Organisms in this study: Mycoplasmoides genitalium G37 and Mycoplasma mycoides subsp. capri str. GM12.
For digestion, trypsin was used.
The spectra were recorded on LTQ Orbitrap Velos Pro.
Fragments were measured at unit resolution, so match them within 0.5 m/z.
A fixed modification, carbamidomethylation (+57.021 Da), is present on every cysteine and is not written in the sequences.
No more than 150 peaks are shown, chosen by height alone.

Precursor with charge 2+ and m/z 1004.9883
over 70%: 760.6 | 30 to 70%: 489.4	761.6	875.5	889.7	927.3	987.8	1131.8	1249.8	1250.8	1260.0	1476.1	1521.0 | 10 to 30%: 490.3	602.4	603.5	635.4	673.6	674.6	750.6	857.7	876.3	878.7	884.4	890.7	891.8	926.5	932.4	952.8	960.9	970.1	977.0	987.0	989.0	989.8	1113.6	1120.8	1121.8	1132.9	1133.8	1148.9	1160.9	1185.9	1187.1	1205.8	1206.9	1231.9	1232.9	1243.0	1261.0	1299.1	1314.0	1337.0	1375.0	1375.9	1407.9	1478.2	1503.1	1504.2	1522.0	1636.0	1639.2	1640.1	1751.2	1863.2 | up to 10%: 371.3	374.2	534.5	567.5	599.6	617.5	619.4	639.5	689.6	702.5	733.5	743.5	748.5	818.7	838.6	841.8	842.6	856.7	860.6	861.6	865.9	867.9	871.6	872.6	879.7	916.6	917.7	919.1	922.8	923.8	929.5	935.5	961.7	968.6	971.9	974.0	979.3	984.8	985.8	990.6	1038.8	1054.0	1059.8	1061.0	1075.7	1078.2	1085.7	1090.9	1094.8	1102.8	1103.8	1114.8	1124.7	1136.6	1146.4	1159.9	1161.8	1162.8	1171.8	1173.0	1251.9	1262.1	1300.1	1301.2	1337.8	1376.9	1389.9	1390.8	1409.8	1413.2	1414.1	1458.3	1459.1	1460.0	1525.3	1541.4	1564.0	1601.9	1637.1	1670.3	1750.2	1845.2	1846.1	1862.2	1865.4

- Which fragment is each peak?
  y4+ (489.4), y5+ +I (602.4), y6+ +A (673.6), y7+ +S (760.6), y8+ +E (889.7), y10+ +EL (1131.8), y11+ +Q (1260.0), y12+ +D (1375.0), y13+ +T (1476.1), y14+ +Y (1639.2), b3+ +LEQ (371.3), b4+ +Y (534.5), b5+ +T (635.4), b6+ +D (750.6), b7+ +Q (878.7), b9+ +EL (1120.8), b10+ +E (1249.8), b11+ +S (1337.0), b12+ +A (1407.9), b13+ +I (1521.0), b14+ +D (1636.0), b16+ +NI (1863.2), y8-H2O+ (871.6), y9-H2O+ (984.8), y9-NH3+ (985.8), b5-H2O+ (617.5), b6-NH3+ (733.5), b7-H2O+ (860.6), b7-NH3+ (861.6), b9-H2O+ (1102.8), b12-H2O+ (1389.9), b12-NH3+ (1390.8), b13-H2O+ (1503.1), b16-H2O+ (1845.2), y4+ isotope (490.3), y7+ isotope (761.6), b7+ isotope (879.7), y8+ isotope (890.7), b9+ isotope (1121.8), y10+ isotope (1132.9), b10+ isotope (1250.8), y11+ isotope (1261.0), b11+ isotope (1337.8), y12+ isotope (1375.9), b13-H2O+ isotope (1504.2), b13+ isotope (1522.0), b14+ isotope (1637.1), y14+ isotope (1640.1)

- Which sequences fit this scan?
  LEQYTDQELESAIDNIK
Probability: 99%
Alternative assignments: -

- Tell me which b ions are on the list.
  b3, b4, b5, b6, b7, b9, b10, b11, b12, b13, b14 and b16.

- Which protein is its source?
  HAD ATPase, P-type, IC family protein (TS59_0321, A0AAE2EHP3, Mycoplasma mycoides), residues 581 to 597.

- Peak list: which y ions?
  y4, y5, y6, y7, y8, y10, y11, y12, y13 and y14.